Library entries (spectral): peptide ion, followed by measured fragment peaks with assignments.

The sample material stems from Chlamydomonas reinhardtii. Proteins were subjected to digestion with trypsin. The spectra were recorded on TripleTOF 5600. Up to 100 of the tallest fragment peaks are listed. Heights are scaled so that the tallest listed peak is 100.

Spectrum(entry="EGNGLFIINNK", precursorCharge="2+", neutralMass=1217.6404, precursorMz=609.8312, peaks=[(136.077,9),(147.111,9,"y1"),(152.103,9),(169.060,9,"b2-H2O"),(172.071,9),(226.111,9),(229.094,9,"GNG internal"),(229.113,18),(233.160,9),(233.166,9),(240.132,9),(243.129,9),(244.130,9,"y2-NH3"),(261.155,36,"y2"),(261.160,27),(261.176,18),(283.101,18,"b3-H2O"),(283.114,18),(295.104,27),(297.149,9),(297.156,9),(297.163,18),(297.172,9),(301.107,18),(312.120,9),(312.133,18),(323.132,9),(323.133,9),(325.152,27),(340.112,18),(340.120,73),(340.127,55,"b4-H2O"),(340.135,45),(340.143,27),(340.151,9),(340.160,9),(341.105,18,"b4-NH3"),(343.202,9),(358.117,9),(358.121,9),(358.161,9),(358.172,9,"y3-NH3"),(358.180,9),(375.182,27),(375.193,64),(375.199,64,"y3"),(375.204,55),(386.187,9),(407.198,9),(408.179,18),(408.190,45),(408.199,9),(425.207,18),(425.219,36),(425.223,27),(426.199,27),(436.176,9),(436.178,9),(453.203,9),(453.211,18,"b5-H2O"),(453.225,9),(471.222,9,"b5"),(471.259,9,"y4-NH3"),(488.288,45,"y4"),(488.311,9),(583.255,27),(584.317,9),(600.258,9),(600.273,9),(600.280,36,"b6-H2O"),(600.830,9,"precursor-H2O^2+"),(601.350,36),(601.357,27),(601.375,45,"y5"),(601.388,18),(601.402,9),(713.367,18,"b7-H2O"),(714.337,9,"b7-NH3"),(715.417,9),(731.388,9),(745.872,9),(748.415,64),(748.429,27),(748.436,73,"y6"),(748.445,100),(748.458,91),(748.474,36),(748.493,9),(861.515,9,"y7"),(861.544,9),(918.533,18,"y8"),(918.559,9)])
Match probability: 0.99

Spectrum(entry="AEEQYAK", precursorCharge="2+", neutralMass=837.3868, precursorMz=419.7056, peaks=[(102.060,14),(173.087,14),(173.096,28),(212.096,14),(218.144,14),(264.128,14),(268.990,14),(375.160,14),(381.207,14),(381.218,14,"y3"),(403.158,14),(410.687,14),(492.237,14,"y4-NH3"),(509.273,28,"y4"),(570.281,14),(620.319,14),(638.300,28),(638.322,100,"y5"),(638.343,14),(749.340,14,"y6-H2O")])
Match probability: 0.90

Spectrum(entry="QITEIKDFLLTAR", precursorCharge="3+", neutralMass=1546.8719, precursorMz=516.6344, peaks=[(118.071,11),(129.099,22),(129.102,55),(173.092,11),(175.120,22,"y1"),(196.143,11),(197.131,11),(214.154,11,"a2"),(225.120,22,"b2-NH3"),(229.133,11,"y2-NH3"),(231.091,22),(242.156,11),(242.189,11),(246.163,11),(347.187,22),(347.198,67),(347.206,55,"y3"),(347.212,33),(347.219,11),(357.208,11,"b6^2+"),(426.237,11),(437.211,11),(454.219,22),(454.234,33,"b4-H2O"),(454.243,33),(455.230,11),(460.270,11),(460.276,33),(460.285,67,"y4"),(460.294,100),(461.313,11),(482.286,11,"y8^2+"),(510.623,22),(510.630,33,"precursor-H2O^3+"),(510.642,22),(536.294,11,"b9-NH3^2+"),(538.825,11,"y9^2+"),(567.311,11,"b5-H2O"),(567.318,22),(568.311,22),(573.283,11),(573.358,11),(573.375,22,"y5"),(573.386,11),(617.390,11),(653.868,22,"y11^2+"),(653.887,11),(653.897,11),(654.365,33,"y11^2+ iso1"),(654.417,11),(710.405,11,"y12^2+"),(720.426,22),(720.448,11,"y6"),(720.459,22),(721.453,11),(765.928,11),(794.413,11),(811.412,22,"b7-NH3"),(835.465,67,"y7"),(835.499,33),(958.497,11,"b8-NH3"),(958.532,33),(963.578,22,"y8"),(1072.591,11)])
Match probability: 0.99